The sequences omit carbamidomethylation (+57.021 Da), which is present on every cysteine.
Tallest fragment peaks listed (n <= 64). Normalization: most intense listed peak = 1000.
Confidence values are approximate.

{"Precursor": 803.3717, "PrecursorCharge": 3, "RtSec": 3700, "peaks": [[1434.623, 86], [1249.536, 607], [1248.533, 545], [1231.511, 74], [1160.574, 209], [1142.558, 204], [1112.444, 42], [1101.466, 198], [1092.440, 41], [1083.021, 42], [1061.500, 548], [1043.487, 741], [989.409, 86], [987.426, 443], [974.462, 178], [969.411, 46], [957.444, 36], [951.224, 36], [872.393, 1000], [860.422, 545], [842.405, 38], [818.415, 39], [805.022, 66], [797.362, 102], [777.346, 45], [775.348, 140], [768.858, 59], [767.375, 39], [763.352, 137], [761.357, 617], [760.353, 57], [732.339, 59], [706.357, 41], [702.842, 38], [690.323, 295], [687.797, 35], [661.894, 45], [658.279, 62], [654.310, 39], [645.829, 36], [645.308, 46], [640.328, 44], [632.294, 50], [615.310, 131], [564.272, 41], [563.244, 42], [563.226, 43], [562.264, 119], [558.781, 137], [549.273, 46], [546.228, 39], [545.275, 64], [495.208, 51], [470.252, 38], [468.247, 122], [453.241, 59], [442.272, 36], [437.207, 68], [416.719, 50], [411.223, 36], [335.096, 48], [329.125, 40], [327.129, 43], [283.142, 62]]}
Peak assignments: 411.223 = y3 +TYK | 468.247 = y4 +G | 615.310 = y5 +F | 775.348 = y6 +C | 872.393 = y7 +P | 987.426 = y8 +D | 1101.466 = y9 +N | 1248.533 = y10 +F | 1434.623 = y12 +SV | 562.264 = b5 | 690.323 = b6 +Q | 761.357 = b7 +A | 860.422 = b8 +V | 974.462 = b9 +N | 1061.500 = b10 +S | 1160.574 = b11 +V | 768.858 = b14++ +FND | 969.411 = y8-H2O | 1231.511 = y10-NH3 | 842.405 = b8-H2O | 957.444 = b9-NH3 | 1043.487 = b10-H2O | 1142.558 = b11-H2O | 645.308 = b12-H2O++ | 702.842 = b13-NH3++ | 760.353 = b14-NH3++ | 797.362 = precursor-H2O+++ | 327.129 = internal-NDP | 563.226 = internal-PCFGT | 1249.536 = y10 isotope
Best candidate: KSCSVQAVNSVFNDPCFGTYK
Probability correct: 99%
Molecular formula: C104H158N28O34S2 | Error: -0.2 ppm | Matched intensity: 80% | Precursor neutral mass: 2407.093 Da | Order not fixed by the main ion series: K1-V5, T19-K21

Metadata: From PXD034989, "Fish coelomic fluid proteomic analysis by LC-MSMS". Protease: trypsin. These spectra were measured on timsTOF Pro.